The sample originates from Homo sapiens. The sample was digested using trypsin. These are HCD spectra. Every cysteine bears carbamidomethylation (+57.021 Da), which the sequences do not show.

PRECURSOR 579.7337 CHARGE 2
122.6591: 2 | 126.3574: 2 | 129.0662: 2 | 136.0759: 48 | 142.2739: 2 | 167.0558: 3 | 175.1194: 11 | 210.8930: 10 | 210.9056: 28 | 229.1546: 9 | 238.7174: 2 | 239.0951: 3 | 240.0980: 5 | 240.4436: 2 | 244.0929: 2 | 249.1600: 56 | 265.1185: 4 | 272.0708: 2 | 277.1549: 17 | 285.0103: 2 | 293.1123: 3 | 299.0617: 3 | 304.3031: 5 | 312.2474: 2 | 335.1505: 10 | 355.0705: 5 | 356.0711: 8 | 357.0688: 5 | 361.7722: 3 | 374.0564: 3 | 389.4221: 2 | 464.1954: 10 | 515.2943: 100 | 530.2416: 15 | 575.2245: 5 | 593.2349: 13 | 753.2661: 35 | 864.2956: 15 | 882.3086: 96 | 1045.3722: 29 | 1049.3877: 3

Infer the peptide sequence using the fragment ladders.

The uncharged mass of the precursor at m/z 579.7337 (2+) is 1157.453 Da.

y series, C-terminal residue first, counted from water plus a proton (19.018):
y1 175.1194: +156.1016 = R
y2 335.1505: +160.0311 = C(+57.02)
y3 464.1954: +129.0449 = E
y4 593.2349: +129.0395 = E
y5 753.2661: +160.0312 = C(+57.02)
y6 882.3086: +129.0425 = E
y7 1045.3722: +163.0636 = Y
Mass difference, last y ion to MH+: 113.09 = L/I

Peptide match LYECEECR; calc. mass 1157.448 Da. The masses do not tell L from I, so that choice is not read from the ladders.

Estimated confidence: 99%
Labelled peaks: 882.31 is y6, 249.16 is a2, 136.08 is Y immonium, 753.27 is y5, 1045.37 is y7, 277.15 is b2, 864.30 is y6-H2O, 593.23 is y4, 175.12 is y1, 335.15 is y2, 464.20 is y3, 575.22 is y4-H2O, 265.12 is int YE-CO, 293.11 is int YE